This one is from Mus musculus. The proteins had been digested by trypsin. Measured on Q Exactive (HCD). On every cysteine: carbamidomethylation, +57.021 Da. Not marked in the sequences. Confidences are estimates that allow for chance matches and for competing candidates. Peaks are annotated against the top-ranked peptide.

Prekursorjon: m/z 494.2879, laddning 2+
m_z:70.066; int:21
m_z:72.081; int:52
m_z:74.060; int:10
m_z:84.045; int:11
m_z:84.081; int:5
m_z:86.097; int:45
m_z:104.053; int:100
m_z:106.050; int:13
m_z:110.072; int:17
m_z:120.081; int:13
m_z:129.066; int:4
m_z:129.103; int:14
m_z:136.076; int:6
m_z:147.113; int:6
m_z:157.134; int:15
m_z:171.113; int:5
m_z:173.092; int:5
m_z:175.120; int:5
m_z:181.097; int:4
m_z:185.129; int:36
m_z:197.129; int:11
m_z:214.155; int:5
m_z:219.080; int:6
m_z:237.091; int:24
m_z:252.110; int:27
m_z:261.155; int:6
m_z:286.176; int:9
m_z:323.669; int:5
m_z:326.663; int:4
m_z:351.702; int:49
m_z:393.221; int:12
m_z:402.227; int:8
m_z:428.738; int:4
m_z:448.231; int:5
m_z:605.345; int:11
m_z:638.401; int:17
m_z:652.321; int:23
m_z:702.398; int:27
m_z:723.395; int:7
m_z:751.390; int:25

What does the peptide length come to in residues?
It contains 9 residues.

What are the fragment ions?
175.12 is y1+, 605.35 is y5+, 702.40 is y6+, 351.70 is y6++, 402.23 is y7++, 185.13 is b2+, 286.18 is b3+, 638.40 is y6-CH4SO+, 393.22 is y7-H2O++, 428.74 is y8-H2O++, 157.13 is a2+, 171.11 is int GL, 173.09 is int AT, 70.07 is P immonium, 74.06 is T immonium, 86.10 is L/I immonium, 104.05 is M immonium

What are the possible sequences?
{"LATPGLM(+15.99)IR": "95%"}

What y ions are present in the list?
y1, y5, y6 and y7.